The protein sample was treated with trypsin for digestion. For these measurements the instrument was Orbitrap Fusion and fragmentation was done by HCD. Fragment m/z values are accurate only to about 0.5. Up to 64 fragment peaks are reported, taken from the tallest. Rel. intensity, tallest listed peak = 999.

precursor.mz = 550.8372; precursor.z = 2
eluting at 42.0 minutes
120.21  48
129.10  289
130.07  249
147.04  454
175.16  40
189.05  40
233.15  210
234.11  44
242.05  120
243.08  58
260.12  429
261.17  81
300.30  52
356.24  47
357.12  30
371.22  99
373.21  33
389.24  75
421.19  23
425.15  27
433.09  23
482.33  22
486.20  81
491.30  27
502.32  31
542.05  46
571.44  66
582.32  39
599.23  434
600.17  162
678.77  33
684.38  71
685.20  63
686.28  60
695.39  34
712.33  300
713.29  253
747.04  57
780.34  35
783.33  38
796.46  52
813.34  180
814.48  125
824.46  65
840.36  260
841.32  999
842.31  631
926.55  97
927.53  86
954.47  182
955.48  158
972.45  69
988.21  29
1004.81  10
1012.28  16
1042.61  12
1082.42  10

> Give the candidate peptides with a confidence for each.
KMNKPLKNK
Certainty: 90%

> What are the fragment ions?
y1-H2O 129.10
y1 147.04
b2-H2O 242.05
b2 260.12
b3-H2O 356.24
y3-H2O 371.22
y3 389.24
y5 or b5 599.23
a6 684.38
b6-NH3 695.39
b6 712.33
y7-NH3 824.46
b7 840.36
y7 841.32
y7 iso1 842.31
a8 926.55
b8 954.47
y8 972.45

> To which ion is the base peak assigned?
m/z 841.32 is y7: the last 7 residues (NKPLKNK), charge 1+.

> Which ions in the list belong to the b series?
b2, b6, b7 and b8.

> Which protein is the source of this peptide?
SH2 domain-containing protein (XELAEV_18042762mg, A0A974H6E7), residues 550 to 558; it is shared, with other genes numbering 1.